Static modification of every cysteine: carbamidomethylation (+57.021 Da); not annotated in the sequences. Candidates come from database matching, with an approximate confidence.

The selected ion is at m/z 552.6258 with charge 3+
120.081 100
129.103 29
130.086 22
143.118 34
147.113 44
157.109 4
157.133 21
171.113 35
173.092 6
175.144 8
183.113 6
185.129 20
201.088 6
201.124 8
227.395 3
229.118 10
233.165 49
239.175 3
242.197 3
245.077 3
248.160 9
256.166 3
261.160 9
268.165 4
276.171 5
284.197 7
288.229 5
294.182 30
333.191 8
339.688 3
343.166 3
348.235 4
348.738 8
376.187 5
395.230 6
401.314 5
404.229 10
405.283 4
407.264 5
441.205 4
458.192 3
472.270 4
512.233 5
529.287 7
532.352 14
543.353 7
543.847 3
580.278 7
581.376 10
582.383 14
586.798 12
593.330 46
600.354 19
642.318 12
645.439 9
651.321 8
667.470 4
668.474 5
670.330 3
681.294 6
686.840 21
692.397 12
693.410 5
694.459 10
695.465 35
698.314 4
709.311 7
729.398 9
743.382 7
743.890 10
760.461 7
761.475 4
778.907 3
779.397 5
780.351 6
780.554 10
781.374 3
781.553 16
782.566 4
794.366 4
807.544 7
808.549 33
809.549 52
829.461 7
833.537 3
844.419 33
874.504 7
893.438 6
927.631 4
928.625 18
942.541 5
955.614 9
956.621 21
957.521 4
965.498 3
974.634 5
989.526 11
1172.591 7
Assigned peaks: F immonium = 120.081, y1-H2O = 129.103, y1-NH3 = 130.086, a2 = 143.118, y1 = 147.113, b2 = 171.113, y2 = 248.160, int ALA = 256.166, b3 = 284.197, y3 = 395.230, y9²⁺ = 529.287, y10²⁺ = 586.798, y5 = 593.330, y11-H2O²⁺ = 642.318, y11²⁺ = 651.321, y12²⁺ = 686.840, y6 = 692.397, y13²⁺ = 743.382, y13²⁺ isotope = 743.890, y14²⁺ = 778.907, y7 = 829.461, y8 = 942.541, y10 = 1172.591
Peptide call: VALAEN(deam)DLHVPTFTK
Confidence: 99%
Modified residues: deamidation on N6; Calculated monoisotopic mass: 1654.8566 Da; Share of listed intensity explained: 38%; Cleavages seen: 13 of 14; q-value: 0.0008; Species: Escherichia coli; Order taken from the database: P11-T12

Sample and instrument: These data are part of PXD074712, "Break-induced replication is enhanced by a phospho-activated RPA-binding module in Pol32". Organisms in this study: Escherichia coli and Saccharomyces cerevisiae. Experimental condition: material: recombinant Trx-Pol32 RBM (aa 248-264) fusion protein expressed in E. coli; treatment: in vitro kinase reaction with TAP-tagged Cka2. Cleavage enzyme: trypsin. MS/MS on Orbitrap Exploris 480, fragmentation by HCD.